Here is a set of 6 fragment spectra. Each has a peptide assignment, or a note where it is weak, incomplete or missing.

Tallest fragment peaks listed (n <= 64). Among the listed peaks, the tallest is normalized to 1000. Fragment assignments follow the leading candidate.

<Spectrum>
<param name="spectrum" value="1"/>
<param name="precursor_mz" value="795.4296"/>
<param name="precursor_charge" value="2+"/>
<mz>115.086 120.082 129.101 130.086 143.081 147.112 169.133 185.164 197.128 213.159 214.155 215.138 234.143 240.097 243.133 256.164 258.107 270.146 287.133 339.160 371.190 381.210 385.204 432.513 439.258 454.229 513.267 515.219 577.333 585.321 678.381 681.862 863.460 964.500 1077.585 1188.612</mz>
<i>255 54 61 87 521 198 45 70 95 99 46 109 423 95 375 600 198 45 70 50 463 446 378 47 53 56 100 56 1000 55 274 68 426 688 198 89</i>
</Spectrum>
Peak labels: [(129.101, "y(1)-H2O"), (130.086, "y(1)-NH3"), (147.112, "y(1)"), (234.143, "y(2)"), (270.146, "b(3)"), (371.190, "b(4)"), (513.267, "b(6)"), (1077.585, "y(12)")]
Top candidate: APTTAAAAAAGVSSTKSK, probability 0.45

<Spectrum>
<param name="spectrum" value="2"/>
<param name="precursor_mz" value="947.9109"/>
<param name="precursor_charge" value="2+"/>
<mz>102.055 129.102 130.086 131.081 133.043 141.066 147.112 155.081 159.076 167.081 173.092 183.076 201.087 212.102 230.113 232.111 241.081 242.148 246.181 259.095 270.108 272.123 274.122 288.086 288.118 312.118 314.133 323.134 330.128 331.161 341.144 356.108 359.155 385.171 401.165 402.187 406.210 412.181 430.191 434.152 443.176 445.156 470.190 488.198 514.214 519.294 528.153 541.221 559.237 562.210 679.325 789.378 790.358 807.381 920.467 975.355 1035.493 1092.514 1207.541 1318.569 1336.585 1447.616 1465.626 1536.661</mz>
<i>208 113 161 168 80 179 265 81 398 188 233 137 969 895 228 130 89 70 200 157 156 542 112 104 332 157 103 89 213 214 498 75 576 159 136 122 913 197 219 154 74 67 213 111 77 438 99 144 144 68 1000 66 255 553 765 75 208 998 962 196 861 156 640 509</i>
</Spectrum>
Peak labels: no assignments
Top candidate: unknown

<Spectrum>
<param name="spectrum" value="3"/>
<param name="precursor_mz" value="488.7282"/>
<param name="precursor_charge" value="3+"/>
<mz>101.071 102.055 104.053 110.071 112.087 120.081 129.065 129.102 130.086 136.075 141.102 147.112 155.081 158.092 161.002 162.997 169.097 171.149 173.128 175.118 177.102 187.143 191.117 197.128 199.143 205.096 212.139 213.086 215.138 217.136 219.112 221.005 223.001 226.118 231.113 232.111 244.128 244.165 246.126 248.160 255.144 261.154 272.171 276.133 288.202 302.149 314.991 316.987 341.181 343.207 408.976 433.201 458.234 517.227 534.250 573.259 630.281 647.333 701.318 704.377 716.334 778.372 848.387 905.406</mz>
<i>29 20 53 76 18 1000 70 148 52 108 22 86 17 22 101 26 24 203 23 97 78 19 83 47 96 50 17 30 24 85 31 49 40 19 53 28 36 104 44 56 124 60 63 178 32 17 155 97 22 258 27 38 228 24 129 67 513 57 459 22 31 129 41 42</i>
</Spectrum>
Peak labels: no assignments
Top candidate: none found

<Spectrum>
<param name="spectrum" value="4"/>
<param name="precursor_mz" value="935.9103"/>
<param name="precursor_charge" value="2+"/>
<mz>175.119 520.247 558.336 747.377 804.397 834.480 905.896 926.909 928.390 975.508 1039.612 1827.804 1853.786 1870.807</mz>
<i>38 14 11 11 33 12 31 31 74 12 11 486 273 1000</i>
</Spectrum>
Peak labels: no assignments
Top candidate: no reliable match

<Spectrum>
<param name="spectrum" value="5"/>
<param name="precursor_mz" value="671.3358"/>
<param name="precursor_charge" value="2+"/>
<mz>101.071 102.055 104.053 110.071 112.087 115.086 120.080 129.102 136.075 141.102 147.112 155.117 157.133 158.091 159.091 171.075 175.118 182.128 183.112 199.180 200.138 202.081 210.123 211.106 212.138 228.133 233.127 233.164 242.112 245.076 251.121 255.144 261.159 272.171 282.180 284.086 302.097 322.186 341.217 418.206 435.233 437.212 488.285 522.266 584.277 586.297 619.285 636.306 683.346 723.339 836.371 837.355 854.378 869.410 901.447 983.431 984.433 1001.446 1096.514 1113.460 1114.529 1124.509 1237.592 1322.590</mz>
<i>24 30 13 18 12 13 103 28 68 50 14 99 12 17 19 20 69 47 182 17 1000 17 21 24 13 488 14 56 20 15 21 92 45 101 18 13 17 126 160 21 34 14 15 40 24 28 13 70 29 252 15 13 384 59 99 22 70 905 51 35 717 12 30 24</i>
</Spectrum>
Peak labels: no assignments
Top candidate: none found

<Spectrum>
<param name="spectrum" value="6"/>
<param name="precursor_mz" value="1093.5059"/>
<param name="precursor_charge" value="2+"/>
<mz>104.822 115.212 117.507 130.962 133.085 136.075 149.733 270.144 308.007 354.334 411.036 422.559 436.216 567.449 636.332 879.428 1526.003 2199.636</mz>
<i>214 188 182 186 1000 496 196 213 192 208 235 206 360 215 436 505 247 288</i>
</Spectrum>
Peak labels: [(136.075, "imm. Y"), (879.428, "y(7)")]
Top candidate: NFSYLHC(cam)KWATMEELEK, probability 0.55

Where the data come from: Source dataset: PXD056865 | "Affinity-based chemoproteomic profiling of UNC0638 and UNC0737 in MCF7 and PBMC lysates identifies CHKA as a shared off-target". The sample comes from Homo sapiens. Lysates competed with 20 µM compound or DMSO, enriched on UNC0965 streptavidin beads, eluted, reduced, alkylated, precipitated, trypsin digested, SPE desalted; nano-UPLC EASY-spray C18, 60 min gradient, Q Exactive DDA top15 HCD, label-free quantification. Proteolytic enzyme: trypsin. MS/MS acquired on Q Exactive. Charge deconvolution was applied to those fragments whose charge was readable.